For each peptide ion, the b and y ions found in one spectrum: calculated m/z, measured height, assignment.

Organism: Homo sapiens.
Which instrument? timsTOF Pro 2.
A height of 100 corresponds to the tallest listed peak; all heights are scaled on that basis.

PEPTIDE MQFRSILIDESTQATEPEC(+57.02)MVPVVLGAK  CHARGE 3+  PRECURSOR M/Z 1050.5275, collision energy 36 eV
275.17	31	y3
487.32	47	y5
586.39	42	y6
650.34	45	y12 2+
683.45	100	y7
765.39	47	y14 2+
775.39	79	b13 2+
782.51	55	y8
810.91	58	b14 2+
861.43	65	b15 2+
876.48	54	b7
913.55	68	y9
925.95	60	b16 2+
974.48	22	b17 2+
989.56	20	b8
1023.50	33	y19 2+
1039.00	36	b18 2+
1073.58	43	y10
1081.01	86	y20 2+
1104.59	47	b9
1119.01	58	b19 2+
1233.63	6	b10
1234.07	6	b21 2+
1250.64	46	y23 2+
1299.68	41	y12
1428.72	70	y13
1466.72	38	b26 2+

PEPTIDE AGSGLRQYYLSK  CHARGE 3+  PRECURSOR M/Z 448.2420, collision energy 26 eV
234.14	62	y2
347.23	42	y3
401.21	44	y6 2+
535.80	64	y8 2+
542.30	32	b6
564.31	16	y9 2+
607.83	94	y10 2+
636.34	100	y11 2+
673.36	43	y5
833.43	27	b8
996.49	29	b9

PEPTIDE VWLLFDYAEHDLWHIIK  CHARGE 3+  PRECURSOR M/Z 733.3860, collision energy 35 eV
286.15	40	b2
399.24	73	b3
696.42	37	y5
712.87	53	y11 2+
770.38	44	y12 2+
809.50	37	y6
843.92	100	y13 2+
844.91	27	b13 2+
900.46	63	y14 2+
937.48	39	b7
957.00	71	y15 2+
1008.52	5	b8
1050.04	46	y16 2+
1061.59	38	y8

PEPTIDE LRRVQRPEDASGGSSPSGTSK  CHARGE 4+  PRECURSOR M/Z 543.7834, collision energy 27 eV
288.65	87	y6 2+
332.17	90	y7 2+
479.25	38	y5
575.83	57	b9 2+
576.30	100	y6
663.33	77	y7
711.88	59	b13 2+
750.36	66	y8
798.91	58	b15 2+
807.38	6	y9
1022.47	45	y12

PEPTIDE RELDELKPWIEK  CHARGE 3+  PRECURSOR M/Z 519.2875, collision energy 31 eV
276.16	19	y2
286.15	13	b2
336.69	25	y5 2+
389.24	47	y3
399.24	16	b3
400.74	23	y6 2+
457.28	14	y7 2+
491.27	22	b8 2+
514.26	57	b4
521.80	27	y8 2+
575.32	18	y4
584.31	18	b9 2+
640.85	24	b10 2+
643.30	100	b5
672.37	60	y5
705.37	10	b11 2+
756.39	38	b6
800.47	8	y6
884.48	20	b7
913.55	4	y7
1042.59	9	y8
1280.70	11	b10

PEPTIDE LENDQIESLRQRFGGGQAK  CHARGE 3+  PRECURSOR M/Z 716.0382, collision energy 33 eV
243.13	39	b2
472.20	32	b4
474.75	37	y9 2+
600.26	18	b5
652.86	33	y12 2+
664.34	27	y7
713.35	32	b6
717.38	94	y13 2+
741.89	14	b12 2+
773.93	26	y14 2+
837.96	23	y15 2+
842.39	20	b7
895.47	42	y16 2+
900.95	36	b16 2+
929.42	29	b8
952.49	100	y17 2+
964.98	36	b17 2+
1000.50	35	b18 2+
1017.01	34	y18 2+

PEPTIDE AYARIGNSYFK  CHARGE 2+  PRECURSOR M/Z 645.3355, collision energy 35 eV
235.11	26	b2
294.18	51	y2
306.14	13	b3
457.24	10	y3
462.25	15	b4
544.28	12	y4
575.33	13	b5
632.35	21	b6
658.32	11	y5
715.34	13	y6
746.39	22	b7
828.43	7	y7
833.43	50	b8
984.53	6	y8
996.49	100	b9
1055.56	12	y9
1143.56	43	b10
1218.63	12	y10

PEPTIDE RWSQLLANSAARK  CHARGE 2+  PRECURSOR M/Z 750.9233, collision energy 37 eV
303.21	38	y2
717.40	24	y7
830.48	100	y8
855.48	64	b7
943.57	29	y9
969.53	27	b8
1056.56	35	b9
1158.66	10	y11
1344.74	22	y12

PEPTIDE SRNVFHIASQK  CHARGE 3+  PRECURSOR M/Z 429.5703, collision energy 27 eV
244.14	27	b2
358.18	46	b3
362.20	20	y3
371.19	63	b6 2+
427.74	21	b7 2+
433.24	27	y4
457.25	36	b4
506.77	26	b9 2+
546.32	37	y5
570.80	13	b10 2+
604.32	100	b5
683.38	32	y6
741.38	45	b6
830.45	20	y7
1012.53	27	b9

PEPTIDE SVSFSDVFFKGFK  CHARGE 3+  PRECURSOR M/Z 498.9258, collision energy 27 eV
274.14	40	b3
351.20	29	y3
479.30	27	y4
494.27	35	y8 2+
508.24	34	b5
537.78	49	y9 2+
611.32	82	y10 2+
626.37	41	y5
654.83	100	y11 2+
704.37	51	y12 2+
722.34	4	b7
773.43	54	y6
872.50	18	y7
987.53	40	y8
1074.56	40	y9

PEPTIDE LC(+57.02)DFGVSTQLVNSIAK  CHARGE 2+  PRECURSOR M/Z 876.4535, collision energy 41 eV
274.12	35	b2
331.23	76	y3
389.15	65	b3
532.31	100	y5
536.22	81	b4
593.24	52	b5
631.38	41	y6
692.31	65	b6
744.46	33	y7
779.34	66	b7
872.52	74	y8
880.39	49	b8
973.57	49	y9
1060.60	57	y10
1159.67	45	y11
1216.69	61	y12
1220.60	17	b11
1363.76	21	y13
1421.67	44	b13
1478.78	36	y14

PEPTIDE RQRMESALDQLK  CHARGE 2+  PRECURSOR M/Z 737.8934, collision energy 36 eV
260.20	85	y2
388.26	90	y3
441.27	100	b3
701.35	38	b5
774.44	87	y7
788.38	97	b6
1087.53	99	b9
1318.68	90	y11

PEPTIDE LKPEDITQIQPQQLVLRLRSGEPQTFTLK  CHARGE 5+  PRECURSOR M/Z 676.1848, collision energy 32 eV
260.20	91	y2
292.16	95	b5 2+
361.24	85	y3
482.26	75	y8 2+
554.29	42	y10 2+
583.31	100	b5
609.36	78	y5
696.38	56	b12 2+
797.44	32	b7
816.95	67	b14 2+
834.47	68	y7
925.50	78	b8
1038.58	31	b9
1170.16	49	y20 2+